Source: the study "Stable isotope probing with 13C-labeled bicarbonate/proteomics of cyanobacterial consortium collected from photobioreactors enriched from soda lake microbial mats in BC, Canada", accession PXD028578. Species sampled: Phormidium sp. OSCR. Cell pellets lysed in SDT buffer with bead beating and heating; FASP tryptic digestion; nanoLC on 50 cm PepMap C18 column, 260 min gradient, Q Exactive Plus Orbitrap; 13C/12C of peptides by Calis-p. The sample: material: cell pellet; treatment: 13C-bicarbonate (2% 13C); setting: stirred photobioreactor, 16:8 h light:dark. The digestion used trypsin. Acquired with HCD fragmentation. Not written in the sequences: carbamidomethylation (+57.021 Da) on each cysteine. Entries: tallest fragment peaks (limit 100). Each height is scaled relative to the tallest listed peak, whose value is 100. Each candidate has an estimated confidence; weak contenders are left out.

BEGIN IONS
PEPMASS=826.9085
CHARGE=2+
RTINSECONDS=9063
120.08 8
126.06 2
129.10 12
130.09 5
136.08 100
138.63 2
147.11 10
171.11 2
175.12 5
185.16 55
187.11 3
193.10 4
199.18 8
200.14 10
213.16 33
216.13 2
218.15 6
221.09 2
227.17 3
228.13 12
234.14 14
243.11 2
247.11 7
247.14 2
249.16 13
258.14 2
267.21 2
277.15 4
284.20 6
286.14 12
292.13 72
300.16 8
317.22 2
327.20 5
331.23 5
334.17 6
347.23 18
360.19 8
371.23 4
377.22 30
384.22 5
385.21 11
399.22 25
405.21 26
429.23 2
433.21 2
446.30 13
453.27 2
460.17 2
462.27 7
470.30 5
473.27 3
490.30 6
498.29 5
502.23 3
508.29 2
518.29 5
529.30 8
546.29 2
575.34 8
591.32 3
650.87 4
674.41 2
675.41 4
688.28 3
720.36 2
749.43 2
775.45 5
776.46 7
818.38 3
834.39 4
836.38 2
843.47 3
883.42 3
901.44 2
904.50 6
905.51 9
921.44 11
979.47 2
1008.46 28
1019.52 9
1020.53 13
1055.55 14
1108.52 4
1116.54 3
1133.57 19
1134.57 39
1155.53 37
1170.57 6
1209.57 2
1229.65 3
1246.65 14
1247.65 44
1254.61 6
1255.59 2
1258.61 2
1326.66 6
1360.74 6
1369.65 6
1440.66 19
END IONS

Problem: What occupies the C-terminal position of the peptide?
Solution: Lysine [K].

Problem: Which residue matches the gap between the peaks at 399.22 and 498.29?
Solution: The observed gap, 99.07, agrees with the residue mass of valine (V), 99.07.

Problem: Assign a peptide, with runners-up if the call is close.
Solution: VIADVFSSNEEMLAK [0.90]

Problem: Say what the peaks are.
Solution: 185.16 a2 | 1155.53 y10 | 213.16 b2 | 1008.46 y9 | 399.22 b4 | 1440.66 y13 | 286.14 ADV internal | 129.10 y1-H2O | 921.44 y8 | 147.11 y1 | 200.14 y2-H2O | 300.16 IAD internal | 120.08 imm. F | 462.27 y4 | 218.15 y2 | 1254.61 y11 | 284.20 b3 | 334.17 VFS internal | 331.23 y3 | 470.30 a5 | 498.29 b5 | 130.09 y1-NH3 | 834.39 y7 | 371.23 a4 | 591.32 y5 | 720.36 y6 | 460.17 SNEE internal | 433.21 ADVF internal

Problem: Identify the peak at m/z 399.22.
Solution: Ion b4 is the peak at m/z 399.22: the first 4 residues (VIAD), charge 1+.